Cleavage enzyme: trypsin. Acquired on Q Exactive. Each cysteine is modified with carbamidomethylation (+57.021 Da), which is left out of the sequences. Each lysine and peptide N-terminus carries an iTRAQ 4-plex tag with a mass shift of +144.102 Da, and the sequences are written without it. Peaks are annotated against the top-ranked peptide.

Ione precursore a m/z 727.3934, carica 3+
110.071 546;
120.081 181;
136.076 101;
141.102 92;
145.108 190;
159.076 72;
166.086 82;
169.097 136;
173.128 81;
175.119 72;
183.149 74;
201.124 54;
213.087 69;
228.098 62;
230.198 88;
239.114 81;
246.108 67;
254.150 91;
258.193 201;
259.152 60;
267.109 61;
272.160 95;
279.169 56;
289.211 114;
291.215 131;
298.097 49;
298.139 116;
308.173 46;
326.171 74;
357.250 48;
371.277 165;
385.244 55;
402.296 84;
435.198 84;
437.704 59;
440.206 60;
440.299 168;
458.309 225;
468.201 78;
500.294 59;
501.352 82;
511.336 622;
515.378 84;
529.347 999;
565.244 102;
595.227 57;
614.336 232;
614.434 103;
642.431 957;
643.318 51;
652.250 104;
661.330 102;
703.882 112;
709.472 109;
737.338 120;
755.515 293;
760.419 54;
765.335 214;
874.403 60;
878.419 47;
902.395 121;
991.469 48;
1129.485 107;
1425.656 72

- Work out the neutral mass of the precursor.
  First m/z − 1.00728, then × 3: 2179.158 Da.

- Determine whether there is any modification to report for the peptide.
  No reportable modification.

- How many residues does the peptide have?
  19 amino acid residues.

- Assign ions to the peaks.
  110.071 imm(H), 120.081 imm(F), 141.102 internal-PA-CO, 145.108 cleaved tag, 159.076 internal-SA, 166.086 y_1, 169.097 internal-PA, 173.128 internal-LS-CO, 201.124 internal-LS, 228.098 internal-TGS-H2O, 230.198 a_1, 239.114 internal-HT, 246.108 internal-TGS, 254.150 internal-LSA-H2O, 258.193 b_1, 267.109 internal-EH, 272.160 internal-LSA, 279.169 y_2, 298.097 internal-HC, 298.139 internal-PAE, 308.173 internal-GIH, 371.277 b_2, 385.244 internal-LSAL, 435.198 internal-PAEH, 440.299 b_3-H2O, 458.309 b_3, 468.201 internal-HCGI, 501.352 a_4, 511.336 b_4-H2O, 529.347 b_4, 595.227 internal-PAEHC, 614.434 a_5, 642.431 b_5, 643.318 y_6-H2O, 652.250 internal-PAEHCG, 661.330 y_6, 703.882 b_12 2+, 755.515 b_6, 760.419 b_13 2+, 991.469 y_9, 1425.656 y_13

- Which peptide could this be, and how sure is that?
  1) LLSALLPAEHCGIHTGSLF, probability 0.99

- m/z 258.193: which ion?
  The peak at m/z 258.193 is assigned to b_1, which represents the first residue (L), charge 1+.

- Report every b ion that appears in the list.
  b1, b2, b3, b4, b5, b6, b12 and b13.

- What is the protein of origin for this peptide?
  Serine (or cysteine) peptidase inhibitor, clade A (alpha-1 antiproteinase, antitrypsin), member 16 (Serpina16, D3Z660), residues 116 to 134.

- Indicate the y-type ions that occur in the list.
  y1, y2, y6, y9 and y13.